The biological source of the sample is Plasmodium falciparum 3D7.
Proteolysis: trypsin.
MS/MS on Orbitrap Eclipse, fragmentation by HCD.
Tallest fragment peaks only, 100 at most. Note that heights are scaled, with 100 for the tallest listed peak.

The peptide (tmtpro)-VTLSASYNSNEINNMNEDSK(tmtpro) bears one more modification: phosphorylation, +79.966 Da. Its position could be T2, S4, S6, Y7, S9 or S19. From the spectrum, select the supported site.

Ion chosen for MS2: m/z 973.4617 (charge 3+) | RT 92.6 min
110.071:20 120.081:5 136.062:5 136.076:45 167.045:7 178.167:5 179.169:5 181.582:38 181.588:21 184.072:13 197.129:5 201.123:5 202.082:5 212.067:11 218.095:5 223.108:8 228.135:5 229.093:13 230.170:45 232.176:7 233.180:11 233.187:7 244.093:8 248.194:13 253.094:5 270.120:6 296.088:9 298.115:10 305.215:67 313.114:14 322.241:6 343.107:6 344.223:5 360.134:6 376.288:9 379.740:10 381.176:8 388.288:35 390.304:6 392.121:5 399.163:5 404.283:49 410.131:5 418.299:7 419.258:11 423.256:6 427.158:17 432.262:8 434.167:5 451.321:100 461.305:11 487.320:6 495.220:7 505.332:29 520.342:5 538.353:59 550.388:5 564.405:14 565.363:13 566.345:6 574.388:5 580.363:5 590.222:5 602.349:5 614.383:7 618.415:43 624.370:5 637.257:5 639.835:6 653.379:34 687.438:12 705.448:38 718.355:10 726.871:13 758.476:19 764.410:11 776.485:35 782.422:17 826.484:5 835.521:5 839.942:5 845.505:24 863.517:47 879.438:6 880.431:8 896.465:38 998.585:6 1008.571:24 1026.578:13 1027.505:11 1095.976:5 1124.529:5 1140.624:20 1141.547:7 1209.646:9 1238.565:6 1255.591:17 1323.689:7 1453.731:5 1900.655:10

Ion(s) b7 at 1026.578 and b8 at 1140.624: match for S9, no match for Y7. b6 at 863.517, b7 at 1026.578 and b8 at 1140.624 will fit S9 but will not fit S6. Judged by b4 at 705.448, b5 at 776.485 and b6 at 863.517, the fit is to S9 and not to S4. Result: site S9, (tmtpro)-VTLSASYNS(ph)NEINNMNEDSK(tmtpro).

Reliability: secure, 99%
Fragment ions:
m/z 136.08: Imm-Y
m/z 201.12: internal LS
m/z 228.14: internal IN
m/z 229.09: internal NN
m/z 244.09: internal NE
m/z 305.22: cleaved tag
m/z 360.13: internal NNM
m/z 376.29: a1
m/z 404.28: b1
m/z 451.32: y1
m/z 487.32: b2-H2O
m/z 505.33: b2
m/z 520.34: y2-H2O
m/z 538.35: y2
m/z 618.42: b3
m/z 653.38: y3
m/z 687.44: b4-H2O
m/z 705.45: b4
m/z 758.48: b5-H2O
m/z 764.41: y4-H2O
m/z 776.49: b5
m/z 782.42: y4
m/z 835.52: a6
m/z 845.51: b6-H2O
m/z 863.52: b6
m/z 879.44: y5-NH3
m/z 896.47: y5
m/z 998.59: a7
m/z 1008.57: b7-H2O
m/z 1026.58: b7
m/z 1027.51: y6
m/z 1124.53: y7-NH3
m/z 1140.62: b8
m/z 1141.55: y7
m/z 1209.65: b9-H3PO4
m/z 1238.57: y8-NH3
m/z 1255.59: y8
m/z 1323.69: b10-H3PO4